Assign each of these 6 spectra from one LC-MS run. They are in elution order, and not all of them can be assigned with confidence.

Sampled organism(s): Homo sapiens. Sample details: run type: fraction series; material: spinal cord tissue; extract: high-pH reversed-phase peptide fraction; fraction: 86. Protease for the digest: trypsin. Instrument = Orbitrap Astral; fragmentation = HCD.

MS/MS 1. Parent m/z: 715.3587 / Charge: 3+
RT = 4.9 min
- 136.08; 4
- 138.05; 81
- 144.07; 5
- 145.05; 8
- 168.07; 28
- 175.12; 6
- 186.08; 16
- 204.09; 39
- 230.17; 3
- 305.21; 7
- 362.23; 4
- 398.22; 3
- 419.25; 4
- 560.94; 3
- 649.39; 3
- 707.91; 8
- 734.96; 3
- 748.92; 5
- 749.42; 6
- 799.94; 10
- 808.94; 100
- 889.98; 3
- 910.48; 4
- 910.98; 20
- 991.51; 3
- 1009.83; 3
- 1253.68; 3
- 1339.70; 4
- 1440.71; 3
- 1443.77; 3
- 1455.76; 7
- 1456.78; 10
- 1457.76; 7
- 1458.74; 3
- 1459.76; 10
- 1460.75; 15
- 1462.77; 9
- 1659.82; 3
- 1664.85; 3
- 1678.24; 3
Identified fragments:
175.12 → y1
362.23 → b1
649.39 → b4
138.05 → ox HexNAc fragment
144.07 → ox HexNAc fragment
168.07 → ox HexNAc-2H2O
186.08 → ox HexNAc-H2O
204.09 → ox HexNAc
808.94 → Y1 2+
910.48 → Y2 2+
991.51 → Y3 2+
136.08 → imm Y
305.21 → tag ion
Peptide call: (tmtpro)-GSLSYLN(HexNAc2Hex2)VTR
Estimated probability: 90%

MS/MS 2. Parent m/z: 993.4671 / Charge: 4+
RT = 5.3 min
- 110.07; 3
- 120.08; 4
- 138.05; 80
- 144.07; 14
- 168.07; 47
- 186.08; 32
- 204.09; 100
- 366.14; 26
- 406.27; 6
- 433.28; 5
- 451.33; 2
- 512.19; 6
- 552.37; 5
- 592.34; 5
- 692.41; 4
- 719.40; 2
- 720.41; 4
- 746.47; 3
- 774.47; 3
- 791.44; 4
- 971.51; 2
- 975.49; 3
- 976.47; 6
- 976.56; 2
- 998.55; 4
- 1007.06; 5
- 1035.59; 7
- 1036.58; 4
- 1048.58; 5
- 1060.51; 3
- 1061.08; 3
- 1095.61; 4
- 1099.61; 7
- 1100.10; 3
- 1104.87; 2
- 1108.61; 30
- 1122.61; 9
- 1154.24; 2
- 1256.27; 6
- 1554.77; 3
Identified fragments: -
Peptide call: not identified

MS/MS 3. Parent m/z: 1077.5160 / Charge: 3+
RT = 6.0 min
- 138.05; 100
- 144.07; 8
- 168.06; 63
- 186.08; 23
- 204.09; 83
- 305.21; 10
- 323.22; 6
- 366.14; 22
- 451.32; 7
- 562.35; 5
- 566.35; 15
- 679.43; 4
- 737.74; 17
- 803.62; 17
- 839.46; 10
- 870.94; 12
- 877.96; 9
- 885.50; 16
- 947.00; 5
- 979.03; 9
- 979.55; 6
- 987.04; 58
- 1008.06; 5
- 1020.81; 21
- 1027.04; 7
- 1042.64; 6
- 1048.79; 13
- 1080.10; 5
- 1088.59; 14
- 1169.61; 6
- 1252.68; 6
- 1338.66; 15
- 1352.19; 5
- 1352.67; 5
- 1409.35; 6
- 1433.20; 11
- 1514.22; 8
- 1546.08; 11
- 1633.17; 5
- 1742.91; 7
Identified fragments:
451.32 → y1
566.35 → y2
679.43 → y3
839.46 → y4
1252.68 → y8
138.05 → ox HexNAc fragment
144.07 → ox HexNAc fragment
168.06 → ox HexNAc-2H2O
186.08 → ox HexNAc-H2O
204.09 → ox HexNAc
366.14 → ox HexHexNAc
885.50 → Y0 2+
987.04 → Y1 2+
1088.59 → Y2 2+
1169.61 → Y3 2+
305.21 → tag ion
Peptide call: (tmtpro)-N(HexNAc4Hex4)VTAQIC(cam)IDK(tmtpro)
Estimated probability: 90%

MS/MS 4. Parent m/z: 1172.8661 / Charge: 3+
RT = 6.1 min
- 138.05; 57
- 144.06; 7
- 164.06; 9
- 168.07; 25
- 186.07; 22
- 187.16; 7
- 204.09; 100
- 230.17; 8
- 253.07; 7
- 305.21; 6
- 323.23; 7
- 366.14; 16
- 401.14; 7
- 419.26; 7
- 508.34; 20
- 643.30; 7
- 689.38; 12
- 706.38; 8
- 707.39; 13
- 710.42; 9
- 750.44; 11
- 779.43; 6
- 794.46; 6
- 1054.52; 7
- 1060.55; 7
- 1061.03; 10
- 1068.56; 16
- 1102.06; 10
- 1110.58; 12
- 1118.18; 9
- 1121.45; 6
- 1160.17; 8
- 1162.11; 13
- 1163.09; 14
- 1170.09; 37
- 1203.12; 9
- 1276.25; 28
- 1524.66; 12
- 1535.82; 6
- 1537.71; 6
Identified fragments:
508.34 → y2
706.38 → b3
1054.52 → b6
138.05 → ox HexNAc fragment
144.06 → ox HexNAc fragment
168.07 → ox HexNAc-2H2O
186.07 → ox HexNAc-H2O
204.09 → ox HexNAc
366.14 → ox HexHexNAc
1068.56 → Y0 2+
1170.09 → Y1 2+
305.21 → tag ion
Peptide call: (tmtpro)-C(cam)IQAN(HexNAc2Hex6)YSLMENGK(tmtpro) selected as M+2
Estimated probability: 90%

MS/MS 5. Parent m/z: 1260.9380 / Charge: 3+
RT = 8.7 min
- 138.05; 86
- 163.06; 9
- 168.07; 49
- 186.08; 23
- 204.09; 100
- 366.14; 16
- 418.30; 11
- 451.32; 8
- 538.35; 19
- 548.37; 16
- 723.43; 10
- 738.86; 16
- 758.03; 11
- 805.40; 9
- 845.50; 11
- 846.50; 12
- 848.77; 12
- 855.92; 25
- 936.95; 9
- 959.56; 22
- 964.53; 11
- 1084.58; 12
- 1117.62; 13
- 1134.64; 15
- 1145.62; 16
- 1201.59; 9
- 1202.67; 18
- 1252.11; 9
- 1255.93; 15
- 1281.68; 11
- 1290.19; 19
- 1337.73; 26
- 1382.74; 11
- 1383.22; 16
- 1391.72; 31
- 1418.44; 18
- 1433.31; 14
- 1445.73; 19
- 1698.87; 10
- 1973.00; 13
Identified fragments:
451.32 → y1
538.35 → y2
723.43 → y4
1134.64 → y9
418.30 → b1
845.50 → b5
959.56 → b6
1145.62 → b7
1202.67 → b8
1445.73 → b10
1698.87 → b13
1117.62 → y9-NH3
138.05 → ox HexNAc fragment
168.07 → ox HexNAc-2H2O
186.08 → ox HexNAc-H2O
204.09 → ox HexNAc
366.14 → ox HexHexNAc
1290.19 → Y0 2+
1391.72 → Y1 2+
846.50 → b5 iso1
Peptide call: (tmtpro)-LQGLENWGQDPGVSAN(HexNAc2Hex4Fuc1)ASK(tmtpro) selected as M+1
Estimated probability: 90%

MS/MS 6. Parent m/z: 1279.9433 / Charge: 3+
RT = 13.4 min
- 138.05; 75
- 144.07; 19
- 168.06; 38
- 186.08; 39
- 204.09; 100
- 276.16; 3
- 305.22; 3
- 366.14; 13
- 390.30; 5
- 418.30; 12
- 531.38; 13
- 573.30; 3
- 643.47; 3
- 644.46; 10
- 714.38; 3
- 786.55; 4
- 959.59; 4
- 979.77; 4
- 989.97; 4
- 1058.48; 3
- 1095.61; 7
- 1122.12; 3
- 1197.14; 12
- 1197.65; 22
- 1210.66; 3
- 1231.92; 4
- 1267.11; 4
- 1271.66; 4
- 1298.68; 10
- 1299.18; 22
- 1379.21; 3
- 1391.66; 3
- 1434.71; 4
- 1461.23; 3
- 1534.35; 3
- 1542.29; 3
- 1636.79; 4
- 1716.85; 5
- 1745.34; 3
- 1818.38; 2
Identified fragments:
276.16 → y2
418.30 → b1
531.38 → b2
644.46 → b3
959.59 → b5
390.30 → a1
138.05 → ox HexNAc fragment
144.07 → ox HexNAc fragment
168.06 → ox HexNAc-2H2O
186.08 → ox HexNAc-H2O
204.09 → ox HexNAc
366.14 → ox HexHexNAc
1095.61 → Y0 2+
1197.14 → Y1 2+
1298.68 → Y2 2+
305.22 → tag ion
1197.65 → Y1 2+ iso1
1299.18 → Y2 2+ iso1
Peptide call: (tmtpro)-ILIWEDGSLEINNITR, glycosylated (about 1648 Da of glycan, composition uncertain)
Estimated probability: 90%